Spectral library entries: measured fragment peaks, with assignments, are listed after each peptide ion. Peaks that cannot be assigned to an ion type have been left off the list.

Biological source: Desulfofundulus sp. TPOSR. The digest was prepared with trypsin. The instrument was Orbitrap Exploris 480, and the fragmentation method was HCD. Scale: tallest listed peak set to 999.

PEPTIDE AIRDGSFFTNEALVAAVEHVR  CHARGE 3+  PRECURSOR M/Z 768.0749
pk 102.055 69 <imm. E>
pk 110.072 173 <imm. H>
pk 120.081 216 <imm. F>
pk 175.119 134 <y1>
pk 185.165 65 <LV-28 internal>
pk 213.159 49 <LV internal>
pk 216.098 51 <TN internal>
pk 242.151 82 <VAA internal>
pk 244.093 80 <NE internal>
pk 315.131 40 <NEA internal>
pk 345.140 49 <TNE internal>
pk 355.702 63 <y6(2+)>
pk 391.219 87 <y7(2+)>
pk 411.248 92 <y3>
pk 440.752 111 <y8(2+)>
pk 489.242 37 <b9-18(2+)>
pk 498.253 81 <b9(2+)>
pk 540.292 184 <y4>
pk 546.269 117 <b10-18(2+)>
pk 555.271 66 <b10(2+)>
pk 610.784 109 <b11-18(2+)>
pk 619.796 386 <b11(2+)>
pk 639.359 237 <y5>
pk 646.800 116 <b12-17(2+)>
pk 655.308 319 <b12(2+)>
pk 703.342 60 <b13-17(2+)>
pk 710.399 483 <y6>
pk 711.856 69 <b13(2+)>
pk 747.380 136 <b7>
pk 762.398 51 <prec-17(3+)>
pk 763.418 46 <y7-18>
pk 764.407 37 <y7-17>
pk 781.435 999 <y7>
pk 880.503 735 <y8>
pk 894.450 197 <b8>
pk 977.481 109 <b9-18>
pk 993.586 311 <y9>
pk 995.502 238 <b9>
pk 1064.626 189 <y10>
pk 1109.531 109 <b10>
pk 1193.666 44 <y11>
pk 1238.572 103 <b11>
pk 1309.615 246 <b12>
pk 1422.696 117 <b13>
Estimated confidence: near certain, 99%

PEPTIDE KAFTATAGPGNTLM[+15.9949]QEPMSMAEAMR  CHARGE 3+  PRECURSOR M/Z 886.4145
pk 101.072 58 <imm. Q>
pk 104.054 57 <imm. M>
pk 120.081 34 <imm. F>
pk 175.120 77 <y1>
pk 201.107 58 <PM-28 internal>
pk 212.104 31 <GPG internal>
pk 229.102 53 <PM internal>
pk 230.114 34 <TAG internal>
pk 258.110 82 <QE internal>
pk 269.127 33 <PGN internal>
pk 276.102 68 <M[+15.9949]Q internal>
pk 306.162 29 <y2>
pk 316.135 25 <PMS internal>
pk 377.201 44 <y3>
pk 405.145 78 <M[+15.9949]QE internal>
pk 448.261 39 <b4>
pk 506.244 49 <y4>
pk 512.224 99 <y9(2+)>
pk 519.298 64 <b5>
pk 550.281 181 <b12-18(2+)>
pk 559.287 256 <b12(2+)>
pk 577.279 73 <y5>
pk 602.334 43 <b6-18>
pk 606.828 38 <b13-18(2+)>
pk 607.325 57 <b13-17(2+)>
pk 615.830 34 <b13(2+)>
pk 620.343 58 <b6>
pk 673.377 40 <b7-18>
pk 680.353 33 <b14-18(2+)>
pk 680.846 35 <b14-17(2+)>
pk 689.355 31 <b14(2+)>
pk 691.380 127 <b7>
pk 708.315 73 <y6>
pk 748.389 336 <b8>
pk 795.352 179 <y7>
pk 817.912 39 <b16(2+)>
pk 902.482 42 <b10>
pk 926.399 67 <y8>
pk 975.443 192 <b19(2+)>
pk 1023.447 999 <y9>
pk 1099.535 77 <b12-18>
pk 1100.552 69 <b12-17>
pk 1117.564 145 <b12>
pk 1152.497 144 <y10>
pk 1212.638 66 <b13-18>
pk 1230.649 197 <b13>
pk 1263.539 62 <y11-17>
pk 1280.550 145 <y11>
pk 1377.698 43 <b14>
pk 1427.590 109 <y12>
pk 1634.801 27 <b16>
Estimated confidence: near certain, 98%

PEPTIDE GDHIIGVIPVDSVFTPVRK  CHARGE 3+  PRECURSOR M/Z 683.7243
pk 110.072 159 <imm. H>
pk 120.081 308 <imm. F>
pk 129.103 999 <y1-18>
pk 310.113 458 <b3>
pk 395.208 113 <a4>
pk 423.200 349 <b4>
pk 451.759 105 <b9(2+)>
pk 499.337 483 <y4>
pk 536.281 260 <b5>
pk 593.308 265 <b6>
pk 600.388 459 <y5>
pk 622.855 538 <y11(2+)>
pk 664.381 186 <a7>
pk 692.375 880 <b7>
pk 747.456 985 <y6>
pk 777.464 112 <a8>
pk 805.461 991 <b8>
pk 813.980 103 <y15(2+)>
pk 846.516 184 <y7>
pk 933.557 279 <y8>
pk 1048.586 594 <y9>
pk 1147.654 124 <y10>
pk 1244.706 528 <y11>
Estimated confidence: near certain, 99%

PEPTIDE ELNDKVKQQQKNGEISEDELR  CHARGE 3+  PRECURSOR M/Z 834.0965
pk 175.120 45 <y1>
pk 215.141 84 <a2>
pk 225.128 23 <b2-18>
pk 243.137 42 <b2>
pk 288.204 119 <y2>
pk 339.168 34 <b3-18>
pk 417.248 74 <y3>
pk 472.207 33 <b4>
pk 532.279 25 <y4>
pk 582.294 21 <b5-18>
pk 600.310 23 <b5>
pk 606.328 19 <b10(2+)>
pk 645.321 99 <y11(2+)>
pk 661.365 67 <b11-18(2+)>
pk 670.375 100 <b11(2+)>
pk 681.355 33 <b6-18>
pk 699.369 86 <b6>
pk 700.851 23 <y12-17(2+)>
pk 709.361 38 <y12(2+)>
pk 718.395 65 <b12-18(2+)>
pk 727.390 76 <b12(2+)>
pk 748.351 154 <y6>
pk 753.387 99 <y19(3+)>
pk 755.909 29 <b13(2+)>
pk 764.389 24 <y13-18(2+)>
pk 764.872 34 <y13-17(2+)>
pk 773.387 21 <y13(2+)>
pk 791.082 88 <y20(3+)>
pk 811.414 35 <b14-18(2+)>
pk 820.424 70 <b14(2+)>
pk 828.103 466 <prec-18(3+)>
pk 828.427 999 <prec-17(3+)>
pk 837.424 64 <y14(2+)>
pk 861.437 143 <y7>
pk 867.966 28 <b15-18(2+)>
pk 876.975 42 <b15(2+)>
pk 877.477 51 <b15(2+) iso1>
pk 901.463 122 <y15(2+)>
pk 937.517 31 <b8-18>
pk 942.463 20 <y16-17(2+)>
pk 950.991 108 <y16(2+)>
pk 955.546 21 <b8>
pk 990.473 38 <y8>
pk 1015.053 68 <y17(2+)>
pk 1042.529 37 <b18(2+)>
pk 1047.499 158 <y9>
pk 1072.566 27 <y18(2+)>
pk 1083.572 25 <b9>
pk 1098.551 28 <b19-17(2+)>
pk 1107.054 39 <b19(2+)>
pk 1121.080 44 <y19-17(2+)>
pk 1129.583 109 <y19(2+)>
pk 1161.542 214 <y10>
pk 1163.580 29 <b20(2+)>
pk 1211.634 28 <b10>
pk 1289.638 45 <y11>
Estimated confidence: near certain, 99%